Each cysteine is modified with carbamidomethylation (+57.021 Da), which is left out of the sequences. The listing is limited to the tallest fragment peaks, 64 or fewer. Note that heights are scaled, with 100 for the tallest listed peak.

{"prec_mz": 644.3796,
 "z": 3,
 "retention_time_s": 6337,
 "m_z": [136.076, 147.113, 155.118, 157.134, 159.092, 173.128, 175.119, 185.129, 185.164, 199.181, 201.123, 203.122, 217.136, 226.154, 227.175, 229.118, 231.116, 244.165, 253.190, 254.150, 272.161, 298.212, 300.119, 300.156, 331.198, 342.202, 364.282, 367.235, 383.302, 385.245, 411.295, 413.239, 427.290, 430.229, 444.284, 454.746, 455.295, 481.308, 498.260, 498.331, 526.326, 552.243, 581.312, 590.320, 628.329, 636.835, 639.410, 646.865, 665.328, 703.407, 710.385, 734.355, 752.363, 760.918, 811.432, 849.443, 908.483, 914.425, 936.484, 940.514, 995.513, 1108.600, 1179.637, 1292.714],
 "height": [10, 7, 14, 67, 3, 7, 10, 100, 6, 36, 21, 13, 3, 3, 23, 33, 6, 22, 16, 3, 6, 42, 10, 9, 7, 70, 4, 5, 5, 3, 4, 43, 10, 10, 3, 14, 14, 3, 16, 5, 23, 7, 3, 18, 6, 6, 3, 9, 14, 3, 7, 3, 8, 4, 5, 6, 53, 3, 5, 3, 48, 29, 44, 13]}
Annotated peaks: 147.113 -> y1, 244.165 -> y2, 331.198 -> y3, 444.284 -> y4, 710.385 -> y6, 811.432 -> y7, 908.483 -> y8, 454.746 -> y8^2, 995.513 -> y9, 498.260 -> y9^2, 1108.600 -> y10, 1179.637 -> y11, 590.320 -> y11^2, 1292.714 -> y12, 646.865 -> y12^2, 703.407 -> y13^2, 760.918 -> y14^2, 185.129 -> b2, 298.212 -> b3, 411.295 -> b4, 526.326 -> b5, 639.410 -> b6, 226.154 -> y2-18, 581.312 -> y11-18^2, 157.134 -> a2, 383.302 -> a4, 498.331 -> a5, 173.128 -> internal LS-28, 199.181 -> internal LI-28, 201.123 -> internal LS, 227.175 -> internal LI, 229.118 -> internal ID, 254.150 -> internal ALS-18, 272.161 -> internal ALS, 342.202 -> internal LID, 385.245 -> internal IALS, 413.239 -> internal ALID, 665.328 -> internal PTHELS
Call: LALIDLIALSPTHELSPK (prob. 99%)
Modified residues: none | Formula: C89H151N21O26 | Calculated mass: 1930.1139 Da | Explained intensity: 81% | Cleavages seen: 15 of 17 | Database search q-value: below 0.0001 | From protein: PEGA domain-containing protein (MXAN_2481, Q1D9H2) | Protein's organism: Myxococcus xanthus | Stretches of unproven order: L1-A2, H13-E14

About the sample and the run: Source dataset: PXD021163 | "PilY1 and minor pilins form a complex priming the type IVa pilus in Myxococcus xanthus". Organism of origin: Myxococcus xanthus DK 1622. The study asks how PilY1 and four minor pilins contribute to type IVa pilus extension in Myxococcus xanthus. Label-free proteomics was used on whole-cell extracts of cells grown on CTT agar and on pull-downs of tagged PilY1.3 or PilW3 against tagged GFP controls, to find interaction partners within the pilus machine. Protein cleavage by trypsin. The peptides were measured on Q Exactive.